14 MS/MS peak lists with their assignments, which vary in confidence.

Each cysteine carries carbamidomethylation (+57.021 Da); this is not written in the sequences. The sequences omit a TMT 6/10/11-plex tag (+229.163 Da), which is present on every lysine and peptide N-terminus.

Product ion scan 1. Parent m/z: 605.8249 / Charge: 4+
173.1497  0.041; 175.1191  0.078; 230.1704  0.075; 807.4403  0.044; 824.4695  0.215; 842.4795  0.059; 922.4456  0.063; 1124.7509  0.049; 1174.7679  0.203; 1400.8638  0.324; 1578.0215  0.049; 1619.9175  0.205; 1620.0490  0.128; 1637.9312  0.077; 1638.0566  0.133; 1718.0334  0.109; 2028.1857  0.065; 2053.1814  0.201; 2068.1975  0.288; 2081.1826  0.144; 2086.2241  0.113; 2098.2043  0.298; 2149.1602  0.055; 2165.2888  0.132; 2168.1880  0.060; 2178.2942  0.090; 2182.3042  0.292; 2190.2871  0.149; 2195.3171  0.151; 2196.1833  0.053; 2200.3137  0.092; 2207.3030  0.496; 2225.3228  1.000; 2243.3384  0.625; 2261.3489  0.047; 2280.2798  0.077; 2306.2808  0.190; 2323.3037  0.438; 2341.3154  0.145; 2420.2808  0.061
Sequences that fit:
* VEKM[Oxidation]RQSVLEGLS[Phospho]FSR: 0.25
* VEKM[Oxidation]RQSVLEGLSFS[Phospho]R: 0.25
* MAERPGSPGSREMRLLTFR: 0.15
Fragment matches for the first candidate: 175.1191 is y1+ +R, 2420.2808 is precursor+, 230.1704 is tag ion

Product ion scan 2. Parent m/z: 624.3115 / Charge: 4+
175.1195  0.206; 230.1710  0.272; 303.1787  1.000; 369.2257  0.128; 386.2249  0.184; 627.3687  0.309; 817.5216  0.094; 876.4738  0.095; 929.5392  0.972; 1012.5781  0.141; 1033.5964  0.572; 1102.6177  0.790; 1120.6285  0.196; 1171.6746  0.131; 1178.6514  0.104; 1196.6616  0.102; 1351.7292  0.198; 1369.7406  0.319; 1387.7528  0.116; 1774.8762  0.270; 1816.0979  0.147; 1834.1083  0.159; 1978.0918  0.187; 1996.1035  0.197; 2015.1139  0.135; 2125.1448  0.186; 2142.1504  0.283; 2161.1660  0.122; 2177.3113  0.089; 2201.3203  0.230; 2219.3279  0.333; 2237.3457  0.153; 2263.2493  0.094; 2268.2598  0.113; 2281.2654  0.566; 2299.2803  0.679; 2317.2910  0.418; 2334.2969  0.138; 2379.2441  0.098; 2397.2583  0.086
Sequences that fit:
* TKETDS[Phospho]PST[Phospho]PGKDQR: 0.70
* TKETDSPS[Phospho]T[Phospho]PGKDQR: 0.20
Fragment matches for the first candidate: 175.1195 is y1+ +R, 303.1787 is y2+ +Q, 929.5392 is y6+, 817.5216 is b3+ +TKE, 1033.5964 is b5+ +TD, 1012.5781 is y7-H3PO4+, 1196.6616 is y9-H3PO4+, 1102.6177 is b6-H3PO4+, 627.3687 is PGKD internal, 230.1710 is tag ion

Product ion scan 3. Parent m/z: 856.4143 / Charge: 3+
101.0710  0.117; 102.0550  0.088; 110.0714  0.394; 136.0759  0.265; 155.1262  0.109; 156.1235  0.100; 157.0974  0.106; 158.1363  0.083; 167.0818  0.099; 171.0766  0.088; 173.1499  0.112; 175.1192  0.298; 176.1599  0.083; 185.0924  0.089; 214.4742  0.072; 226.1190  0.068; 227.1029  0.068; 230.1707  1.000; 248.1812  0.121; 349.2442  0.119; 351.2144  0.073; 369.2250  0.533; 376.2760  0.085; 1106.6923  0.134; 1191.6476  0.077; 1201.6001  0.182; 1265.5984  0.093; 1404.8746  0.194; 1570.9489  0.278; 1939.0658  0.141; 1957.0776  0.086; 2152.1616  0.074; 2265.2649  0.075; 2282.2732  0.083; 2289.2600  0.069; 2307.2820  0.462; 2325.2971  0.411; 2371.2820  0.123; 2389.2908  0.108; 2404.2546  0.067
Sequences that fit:
* FLM[Oxidation]ECRNS[Phospho]PVTKT[Phospho]PPR: 0.55
Fragment matches: 175.1192 is y1+ +R, 369.2250 is y3+ +PP, 351.2144 is y3-H2O+, 1106.6923 is y8-H3PO4+, 1265.5984 is b8-H3PO4+, 349.2442 is a1+, 102.0550 is imm. E, 230.1707 is tag ion

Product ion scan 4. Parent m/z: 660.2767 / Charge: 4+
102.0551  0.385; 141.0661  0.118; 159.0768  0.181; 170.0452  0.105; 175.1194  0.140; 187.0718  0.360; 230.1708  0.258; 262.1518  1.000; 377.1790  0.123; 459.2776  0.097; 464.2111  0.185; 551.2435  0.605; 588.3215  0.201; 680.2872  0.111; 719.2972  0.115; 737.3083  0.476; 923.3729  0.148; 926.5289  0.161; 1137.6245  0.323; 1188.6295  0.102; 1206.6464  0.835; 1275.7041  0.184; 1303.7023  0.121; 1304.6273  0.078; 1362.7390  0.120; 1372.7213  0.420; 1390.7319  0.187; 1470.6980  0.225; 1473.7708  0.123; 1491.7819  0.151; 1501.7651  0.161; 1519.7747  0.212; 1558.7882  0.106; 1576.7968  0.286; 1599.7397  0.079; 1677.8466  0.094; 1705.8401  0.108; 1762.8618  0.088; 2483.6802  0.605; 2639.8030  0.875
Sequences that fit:
* TQEIS[Phospho]RPNS[Phospho]PSEGEGESSDSR: 0.90
* TQEIS[Phospho]RPNSPS[Phospho]EGEGESSDSR: 0.05
PTMs: phosphorylation on S5 and phosphorylation on S9; Matched intensity: 43%
Fragment matches for the first candidate: 175.1194 is y1+ +R, 262.1518 is y2+ +S, 377.1790 is y3+ +D, 464.2111 is y4+ +S, 551.2435 is y5+ +S, 680.2872 is y6+ +E, 737.3083 is y7+ +G, 923.3729 is y9+ +GE, 459.2776 is b2+ +TQ, 588.3215 is b3+ +E, 719.2972 is y7-H2O+, 926.5289 is b6-H3PO4+, 1137.6245 is b8-H3PO4+, 1304.6273 is b9-H3PO4+, 102.0551 is imm. E, 230.1708 is tag ion

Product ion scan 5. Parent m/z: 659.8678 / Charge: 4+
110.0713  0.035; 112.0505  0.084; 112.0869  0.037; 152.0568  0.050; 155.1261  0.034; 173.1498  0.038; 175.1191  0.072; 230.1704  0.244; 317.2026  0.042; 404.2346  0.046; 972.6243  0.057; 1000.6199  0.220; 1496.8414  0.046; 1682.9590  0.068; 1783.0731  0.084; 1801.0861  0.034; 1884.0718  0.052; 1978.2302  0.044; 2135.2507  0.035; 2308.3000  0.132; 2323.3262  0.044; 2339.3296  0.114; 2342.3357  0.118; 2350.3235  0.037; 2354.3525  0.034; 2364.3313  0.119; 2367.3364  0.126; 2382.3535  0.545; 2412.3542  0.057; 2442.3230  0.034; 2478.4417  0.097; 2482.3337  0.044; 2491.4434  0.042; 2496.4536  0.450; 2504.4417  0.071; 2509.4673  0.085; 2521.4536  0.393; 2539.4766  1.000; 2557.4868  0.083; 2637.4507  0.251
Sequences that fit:
* SSPAAKPGSTPSRPSS[Phospho]AKR: 0.35
* SSPAAKPGSTPSRPS[Phospho]SAKR: 0.30
* SSPAAKPGST[Phospho]PSRPSSAKR: 0.10
* SSPAAKPGSTPS[Phospho]RPSSAKR: 0.05
Fragment matches for the first candidate: 175.1191 is y1+ +R, 317.2026 is b1+ +S, 404.2346 is b2+ +S, 1000.6199 is b6+, 1682.9590 is b13+, 2135.2507 is y17-H3PO4+, 972.6243 is a6+, 112.0869 is imm. R-NH3, 230.1704 is tag ion

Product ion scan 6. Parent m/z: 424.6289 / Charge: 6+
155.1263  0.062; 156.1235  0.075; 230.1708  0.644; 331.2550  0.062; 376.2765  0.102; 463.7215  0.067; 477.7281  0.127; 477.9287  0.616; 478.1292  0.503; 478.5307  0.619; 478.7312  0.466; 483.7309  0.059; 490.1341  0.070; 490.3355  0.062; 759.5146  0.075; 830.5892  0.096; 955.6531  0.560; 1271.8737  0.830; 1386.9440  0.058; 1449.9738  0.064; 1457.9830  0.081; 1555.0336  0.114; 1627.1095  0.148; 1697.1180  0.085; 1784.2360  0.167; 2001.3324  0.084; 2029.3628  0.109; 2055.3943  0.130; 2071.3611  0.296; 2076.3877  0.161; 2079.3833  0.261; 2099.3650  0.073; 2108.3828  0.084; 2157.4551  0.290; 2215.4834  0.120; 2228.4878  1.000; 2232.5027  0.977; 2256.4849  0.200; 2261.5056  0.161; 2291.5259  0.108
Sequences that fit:
* TAKPKAAKPKK: 0.90
PTMs: only the fixed ones; Matched intensity: 19%
Fragment matches: 376.2765 is y1+ +K, 830.5892 is y3+ +PK, 1784.2360 is y8+, 759.5146 is b3+ +TAK, 1271.8737 is precursor++, 230.1708 is tag ion

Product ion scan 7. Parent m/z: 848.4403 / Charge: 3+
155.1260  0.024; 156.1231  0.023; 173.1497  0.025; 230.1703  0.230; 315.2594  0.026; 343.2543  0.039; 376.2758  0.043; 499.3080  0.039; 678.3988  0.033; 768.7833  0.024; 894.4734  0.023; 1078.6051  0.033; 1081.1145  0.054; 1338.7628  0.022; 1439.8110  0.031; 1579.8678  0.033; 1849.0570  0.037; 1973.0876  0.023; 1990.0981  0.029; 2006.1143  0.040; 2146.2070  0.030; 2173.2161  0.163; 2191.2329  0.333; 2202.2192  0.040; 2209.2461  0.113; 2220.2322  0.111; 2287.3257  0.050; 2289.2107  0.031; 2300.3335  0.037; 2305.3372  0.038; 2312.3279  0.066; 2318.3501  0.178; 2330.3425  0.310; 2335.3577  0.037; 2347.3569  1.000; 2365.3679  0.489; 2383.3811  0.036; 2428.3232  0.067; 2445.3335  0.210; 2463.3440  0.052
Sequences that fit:
* LSS[Phospho]LRAS[Phospho]TSKSESSQK: 0.45
* LS[Phospho]SLRAS[Phospho]TSKSESSQK: 0.40
Fragment matches for the first candidate: 376.2758 is y1+ +K, 678.3988 is y4+ +SSQ, 894.4734 is y6+ +SE, 1338.7628 is y8+ +SK, 1439.8110 is y9+ +T, 343.2543 is b1+ +L, 1579.8678 is y11-H3PO4+, 1849.0570 is y13-H3PO4+, 499.3080 is b3-H3PO4+, 315.2594 is a1+, 230.1703 is tag ion

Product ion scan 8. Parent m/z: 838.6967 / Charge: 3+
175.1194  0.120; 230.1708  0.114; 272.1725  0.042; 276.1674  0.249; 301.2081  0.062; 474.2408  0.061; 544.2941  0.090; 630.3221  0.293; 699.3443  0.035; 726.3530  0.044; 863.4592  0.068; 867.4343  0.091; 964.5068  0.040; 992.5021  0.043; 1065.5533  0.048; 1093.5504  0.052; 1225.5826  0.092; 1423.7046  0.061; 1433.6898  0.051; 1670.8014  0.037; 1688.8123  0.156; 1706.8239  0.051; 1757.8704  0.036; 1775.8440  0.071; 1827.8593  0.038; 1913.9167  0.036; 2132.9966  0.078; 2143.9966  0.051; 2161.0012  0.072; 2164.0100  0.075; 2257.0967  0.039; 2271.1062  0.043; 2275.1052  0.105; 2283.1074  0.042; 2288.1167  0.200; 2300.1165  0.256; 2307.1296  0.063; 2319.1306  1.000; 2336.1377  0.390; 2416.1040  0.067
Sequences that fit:
* AS[Phospho]SSYRETPSSSPAS[Phospho]PQETR: 0.35
* ASSS[Phospho]YRETPSSSPAS[Phospho]PQETR: 0.30
* ASS[Phospho]SYRETPSSSPAS[Phospho]PQETR: 0.25
Fragment matches for the first candidate: 175.1194 is y1+ +R, 276.1674 is y2+ +T, 630.3221 is y5+ +PQE, 301.2081 is b1+ +A, 699.3443 is y6-H3PO4+, 867.4343 is y8-H3PO4+, 1225.5826 is y12-H3PO4+, 544.2941 is b4-H3PO4+, 863.4592 is b6-H3PO4+, 992.5021 is b7-H3PO4+, 1093.5504 is b8-H3PO4+, 726.3530 is b12-H3PO4++, 230.1708 is tag ion

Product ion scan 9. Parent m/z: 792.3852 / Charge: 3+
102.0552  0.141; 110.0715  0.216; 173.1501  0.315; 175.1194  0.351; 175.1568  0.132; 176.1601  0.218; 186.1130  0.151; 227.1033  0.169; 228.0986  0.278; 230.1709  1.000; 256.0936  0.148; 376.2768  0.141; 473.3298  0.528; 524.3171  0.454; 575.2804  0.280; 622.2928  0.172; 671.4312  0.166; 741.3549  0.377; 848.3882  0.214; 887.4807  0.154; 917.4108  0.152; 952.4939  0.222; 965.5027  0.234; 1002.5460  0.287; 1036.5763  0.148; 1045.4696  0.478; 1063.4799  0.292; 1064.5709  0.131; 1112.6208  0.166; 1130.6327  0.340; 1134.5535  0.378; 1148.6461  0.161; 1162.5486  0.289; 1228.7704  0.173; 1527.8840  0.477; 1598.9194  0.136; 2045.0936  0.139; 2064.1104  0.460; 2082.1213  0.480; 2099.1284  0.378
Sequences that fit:
* S[Phospho]RS[Phospho]PESQVIGENTKQP: 0.85
PTMs: phosphorylation on S1 and phosphorylation on S3; Matched intensity: 23%
Fragment matches: 1002.5460 is y7+, 227.1033 is y2-NH3+, 622.2928 is b3-H3PO4+, 848.3882 is b5-H3PO4+, 1063.4799 is b7-H3PO4+, 1162.5486 is b8-H3PO4+, 102.0552 is imm. E, 230.1709 is tag ion

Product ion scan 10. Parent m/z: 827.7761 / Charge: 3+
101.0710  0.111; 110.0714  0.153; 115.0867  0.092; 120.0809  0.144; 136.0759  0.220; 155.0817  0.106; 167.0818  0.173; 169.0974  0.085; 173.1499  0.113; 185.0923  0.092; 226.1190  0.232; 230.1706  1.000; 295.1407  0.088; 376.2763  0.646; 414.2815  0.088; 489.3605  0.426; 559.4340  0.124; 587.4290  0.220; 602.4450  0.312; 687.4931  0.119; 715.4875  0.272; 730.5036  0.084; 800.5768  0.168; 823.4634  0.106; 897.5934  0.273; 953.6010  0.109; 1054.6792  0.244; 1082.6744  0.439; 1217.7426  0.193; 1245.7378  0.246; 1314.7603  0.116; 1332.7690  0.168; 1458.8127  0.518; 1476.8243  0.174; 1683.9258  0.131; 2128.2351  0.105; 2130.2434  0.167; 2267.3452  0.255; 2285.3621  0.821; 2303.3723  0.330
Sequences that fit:
* KQIS[Phospho]GQYSGS[Phospho]PQLLK: 0.90
* KQISGQYS[Phospho]GS[Phospho]PQLLK: 0.05
PTMs: phosphorylation on S4 and phosphorylation on S10; Matched intensity: 56%
Fragment matches for the first candidate: 376.2763 is y1+ +K, 489.3605 is y2+ +L, 602.4450 is y3+ +L, 730.5036 is y4+ +Q, 414.2815 is y5++ +P, 587.4290 is b1+ +K, 715.4875 is b2+ +Q, 953.6010 is y7-H3PO4+, 897.5934 is b4-H3PO4+, 1082.6744 is b6-H3PO4+, 1245.7378 is b7-H3PO4+, 1332.7690 is b8-H3PO4+, 559.4340 is a1+, 687.4931 is a2+, 800.5768 is a3+, 226.1190 is PQ internal, 101.0710 is imm. Q, 136.0759 is imm. Y, 230.1706 is tag ion

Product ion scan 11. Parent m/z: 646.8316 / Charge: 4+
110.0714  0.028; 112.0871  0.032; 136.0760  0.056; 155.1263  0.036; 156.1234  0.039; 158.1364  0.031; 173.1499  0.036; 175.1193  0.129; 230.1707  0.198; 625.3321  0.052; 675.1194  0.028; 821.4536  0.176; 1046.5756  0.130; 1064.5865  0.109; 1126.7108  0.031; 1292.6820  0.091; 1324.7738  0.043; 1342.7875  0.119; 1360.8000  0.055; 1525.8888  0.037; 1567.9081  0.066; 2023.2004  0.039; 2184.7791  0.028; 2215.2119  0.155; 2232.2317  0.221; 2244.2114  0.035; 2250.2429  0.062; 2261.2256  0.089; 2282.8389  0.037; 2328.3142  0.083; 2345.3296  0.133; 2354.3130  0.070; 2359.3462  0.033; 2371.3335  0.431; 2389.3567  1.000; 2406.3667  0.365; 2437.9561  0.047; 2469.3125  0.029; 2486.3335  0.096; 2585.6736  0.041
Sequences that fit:
* LSKRNS[Phospho]TDS[Phospho]RPVSVTYR: 0.40
* LS[Phospho]KRNSTDS[Phospho]RPVSVTYR: 0.30
* LSKRNST[Phospho]DS[Phospho]RPVSVTYR: 0.10
Fragment matches for the first candidate: 175.1193 is y1+ +R, 625.3321 is y5+, 821.4536 is y7+ +PV, 1046.5756 is y9-H3PO4+, 1126.7108 is b6-H3PO4+, 1342.7875 is b8-H3PO4+, 112.0871 is imm. R-NH3, 136.0760 is imm. Y, 230.1707 is tag ion

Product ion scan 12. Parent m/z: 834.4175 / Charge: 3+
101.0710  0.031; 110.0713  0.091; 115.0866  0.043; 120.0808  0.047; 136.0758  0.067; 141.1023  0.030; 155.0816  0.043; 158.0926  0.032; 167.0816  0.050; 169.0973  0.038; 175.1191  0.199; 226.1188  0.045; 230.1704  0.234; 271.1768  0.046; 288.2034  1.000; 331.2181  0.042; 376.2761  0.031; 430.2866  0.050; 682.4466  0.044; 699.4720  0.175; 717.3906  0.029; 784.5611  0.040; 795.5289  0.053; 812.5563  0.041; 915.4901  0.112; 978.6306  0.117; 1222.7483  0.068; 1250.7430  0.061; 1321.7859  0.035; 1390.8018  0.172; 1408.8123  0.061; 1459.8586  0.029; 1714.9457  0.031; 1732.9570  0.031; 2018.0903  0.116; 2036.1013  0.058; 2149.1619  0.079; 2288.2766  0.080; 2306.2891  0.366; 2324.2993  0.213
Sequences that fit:
* TVIRLPS[Phospho]GSGAAS[Phospho]PTGSAVDIR: 0.60
* TVIRLPSGS[Phospho]GAAS[Phospho]PTGSAVDIR: 0.35
Fragment matches for the first candidate: 175.1191 is y1+ +R, 288.2034 is y2+ +I, 717.3906 is y7+, 915.4901 is y9+ +PT, 331.2181 is b1+ +T, 430.2866 is b2+ +V, 699.4720 is b4+ +IR, 812.5563 is b5+ +L, 158.0926 is y1-NH3+, 271.1768 is y2-NH3+, 682.4466 is b4-NH3+, 795.5289 is b5-NH3+, 978.6306 is b7-H3PO4+, 1250.7430 is b11-H3PO4+, 1321.7859 is b12-H3PO4+, 784.5611 is a5+, 230.1704 is tag ion

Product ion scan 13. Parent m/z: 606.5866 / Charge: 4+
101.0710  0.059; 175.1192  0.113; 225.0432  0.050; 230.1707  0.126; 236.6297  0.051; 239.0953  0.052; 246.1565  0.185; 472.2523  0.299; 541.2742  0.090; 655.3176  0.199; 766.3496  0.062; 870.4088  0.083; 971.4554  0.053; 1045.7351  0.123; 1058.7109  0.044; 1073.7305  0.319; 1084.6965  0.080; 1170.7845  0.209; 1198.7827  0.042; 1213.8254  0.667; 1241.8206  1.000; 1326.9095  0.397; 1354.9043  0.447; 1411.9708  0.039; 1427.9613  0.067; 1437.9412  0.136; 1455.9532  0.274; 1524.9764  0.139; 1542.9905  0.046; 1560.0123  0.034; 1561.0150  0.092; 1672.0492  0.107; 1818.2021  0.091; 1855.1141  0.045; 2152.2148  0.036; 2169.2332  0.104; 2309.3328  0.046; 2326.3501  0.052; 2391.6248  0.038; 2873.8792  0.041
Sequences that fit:
* KKEPAITSQNS[Phospho]PEAR: 0.99
PTMs: phosphorylation on S11; Matched intensity: 83%
Fragment matches: 175.1192 is y1+ +R, 246.1565 is y2+ +A, 472.2523 is y4+ +PE, 236.6297 is y4++, 1073.7305 is b3+ +KKE, 1170.7845 is b4+ +P, 1241.8206 is b5+ +A, 1354.9043 is b6+ +I, 1455.9532 is b7+ +T, 1542.9905 is b8+ +S, 541.2742 is y5-H3PO4+, 655.3176 is y6-H3PO4+, 870.4088 is y8-H3PO4+, 971.4554 is y9-H3PO4+, 1437.9412 is b7-H2O+, 1524.9764 is b8-H2O+, 1045.7351 is a3+, 1213.8254 is a5+, 1326.9095 is a6+, 1427.9613 is a7+, 101.0710 is imm. Q, 230.1707 is tag ion

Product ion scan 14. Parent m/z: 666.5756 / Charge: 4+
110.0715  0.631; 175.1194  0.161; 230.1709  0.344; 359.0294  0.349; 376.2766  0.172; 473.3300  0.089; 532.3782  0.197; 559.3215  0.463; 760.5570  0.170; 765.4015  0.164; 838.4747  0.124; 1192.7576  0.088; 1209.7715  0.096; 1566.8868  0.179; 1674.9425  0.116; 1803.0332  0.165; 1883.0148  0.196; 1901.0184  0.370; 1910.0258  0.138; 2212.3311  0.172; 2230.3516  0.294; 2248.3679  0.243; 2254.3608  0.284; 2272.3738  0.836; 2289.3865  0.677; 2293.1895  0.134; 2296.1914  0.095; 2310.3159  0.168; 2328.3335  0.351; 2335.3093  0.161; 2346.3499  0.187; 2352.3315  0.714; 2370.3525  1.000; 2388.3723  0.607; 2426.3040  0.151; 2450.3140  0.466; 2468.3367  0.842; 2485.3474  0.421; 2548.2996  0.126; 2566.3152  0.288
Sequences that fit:
* DKPRSTS[Phospho]PAGQHHS[Phospho]PISSR: 0.35
* DKPRS[Phospho]TSPAGQHHS[Phospho]PISSR: 0.15
* DKPRST[Phospho]SPAGQHHS[Phospho]PISSR: 0.10
Fragment matches for the first candidate: 175.1194 is y1+ +R, 559.3215 is y5+, 765.4015 is y7-H3PO4+, 110.0715 is imm. H, 230.1709 is tag ion

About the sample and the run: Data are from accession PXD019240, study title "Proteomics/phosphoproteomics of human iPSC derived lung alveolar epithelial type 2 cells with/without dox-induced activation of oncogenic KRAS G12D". Sampled organism(s): Homo sapiens. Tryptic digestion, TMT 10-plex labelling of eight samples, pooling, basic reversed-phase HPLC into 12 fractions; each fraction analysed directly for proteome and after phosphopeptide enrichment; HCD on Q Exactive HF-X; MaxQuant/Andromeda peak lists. Digestion enzyme: trypsin. MS instrument: Q Exactive HF-X. Peaks come from MaxQuant's processed lists, in which most multiply charged fragments are given as 1+.